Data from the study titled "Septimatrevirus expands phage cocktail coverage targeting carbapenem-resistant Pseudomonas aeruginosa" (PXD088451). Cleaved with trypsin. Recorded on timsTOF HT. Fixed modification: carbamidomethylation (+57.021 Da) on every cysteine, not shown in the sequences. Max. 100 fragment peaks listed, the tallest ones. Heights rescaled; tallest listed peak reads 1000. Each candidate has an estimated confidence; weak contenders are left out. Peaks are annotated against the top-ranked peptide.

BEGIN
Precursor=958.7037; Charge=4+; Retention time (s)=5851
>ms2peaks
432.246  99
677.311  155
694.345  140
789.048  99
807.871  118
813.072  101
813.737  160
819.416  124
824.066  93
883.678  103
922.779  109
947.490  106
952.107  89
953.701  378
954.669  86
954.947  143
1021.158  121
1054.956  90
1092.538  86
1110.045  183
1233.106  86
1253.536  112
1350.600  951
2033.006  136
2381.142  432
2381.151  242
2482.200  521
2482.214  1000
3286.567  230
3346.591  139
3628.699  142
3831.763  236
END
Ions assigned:
- 432.246: y4
- 694.345: y6
- 1253.536: y11
- 1350.600: y12
- 807.871: y14++
- 2033.006: b17
- 2381.142: b20
- 2482.200: b21
- 677.311: y6-NH3
- 3628.699: y32-NH3
- 1233.106: b21-NH3++
Candidate: WDWASTNVIFNNRPLFAGQYTPWDSGNFDP(ox)ATK - less likely, 35%
Neutral mass: 3830.786 Da